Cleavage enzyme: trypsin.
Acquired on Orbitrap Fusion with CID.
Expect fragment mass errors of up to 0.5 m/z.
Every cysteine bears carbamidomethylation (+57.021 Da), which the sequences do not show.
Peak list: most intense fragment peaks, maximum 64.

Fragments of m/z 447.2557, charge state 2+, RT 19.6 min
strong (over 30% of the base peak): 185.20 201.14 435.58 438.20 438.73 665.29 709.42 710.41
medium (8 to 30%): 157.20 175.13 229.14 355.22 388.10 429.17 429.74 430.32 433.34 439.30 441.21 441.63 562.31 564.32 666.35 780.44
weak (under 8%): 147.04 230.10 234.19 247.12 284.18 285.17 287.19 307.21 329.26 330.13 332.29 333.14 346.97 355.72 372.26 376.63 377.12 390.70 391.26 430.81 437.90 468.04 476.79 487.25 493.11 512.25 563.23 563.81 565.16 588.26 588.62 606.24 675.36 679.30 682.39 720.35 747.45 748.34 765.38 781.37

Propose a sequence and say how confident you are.
IAFETGKK
Estimated probability: 0.99

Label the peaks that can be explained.
mz,ion
147.04,y1
157.20,a2
185.20,b2
355.22,y6²⁺
433.34,y4
438.73,prec-H2O²⁺
562.31,y5 or b5
709.42,y6
710.41,y6+i
747.45,b7
748.34,b7+i
780.44,y7
781.37,y7+i

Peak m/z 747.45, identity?
The identity of the m/z 747.45 peak is b7: the first 7 residues (IAFETGK), charge 1+.

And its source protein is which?
Pyruvate kinase (AB1Y20_000413, A0AB34K904), residues 479 to 486.

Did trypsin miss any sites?
Yes, 1: after K7.

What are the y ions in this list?
y1, y4, y6 and y7.